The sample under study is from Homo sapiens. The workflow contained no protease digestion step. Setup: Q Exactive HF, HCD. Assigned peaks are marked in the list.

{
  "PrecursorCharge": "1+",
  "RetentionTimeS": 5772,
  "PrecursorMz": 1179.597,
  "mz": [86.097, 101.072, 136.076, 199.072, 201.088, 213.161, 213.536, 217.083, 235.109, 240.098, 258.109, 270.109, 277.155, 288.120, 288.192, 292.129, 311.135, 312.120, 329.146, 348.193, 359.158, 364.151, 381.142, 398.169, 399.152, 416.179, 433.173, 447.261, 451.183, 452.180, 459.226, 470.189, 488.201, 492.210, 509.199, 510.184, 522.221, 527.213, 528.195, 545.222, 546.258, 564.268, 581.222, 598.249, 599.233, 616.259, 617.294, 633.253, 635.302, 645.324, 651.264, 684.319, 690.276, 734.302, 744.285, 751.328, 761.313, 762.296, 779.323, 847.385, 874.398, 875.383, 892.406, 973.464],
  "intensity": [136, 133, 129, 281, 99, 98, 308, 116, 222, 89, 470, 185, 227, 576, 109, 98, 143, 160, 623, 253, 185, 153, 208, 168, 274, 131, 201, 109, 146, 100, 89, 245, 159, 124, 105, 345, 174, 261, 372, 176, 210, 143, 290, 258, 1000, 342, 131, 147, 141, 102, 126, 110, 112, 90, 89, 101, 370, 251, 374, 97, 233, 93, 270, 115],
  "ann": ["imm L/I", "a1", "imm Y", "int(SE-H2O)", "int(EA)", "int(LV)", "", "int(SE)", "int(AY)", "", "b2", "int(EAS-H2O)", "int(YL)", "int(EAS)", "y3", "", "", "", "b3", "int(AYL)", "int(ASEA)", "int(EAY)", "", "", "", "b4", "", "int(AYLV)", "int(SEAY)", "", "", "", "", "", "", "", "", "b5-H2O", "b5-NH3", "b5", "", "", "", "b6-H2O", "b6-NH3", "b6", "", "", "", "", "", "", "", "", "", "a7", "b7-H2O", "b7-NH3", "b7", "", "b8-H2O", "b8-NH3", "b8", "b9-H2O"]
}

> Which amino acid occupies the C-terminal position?
L/I, that is, leucine or isoleucine.

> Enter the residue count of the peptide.
Residue count: 11.

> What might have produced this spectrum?
* QEASEAYLVGL: very strong

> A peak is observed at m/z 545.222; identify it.
The signal at m/z 545.222 is annotated b5: the first 5 residues (QEASE), charge 1+.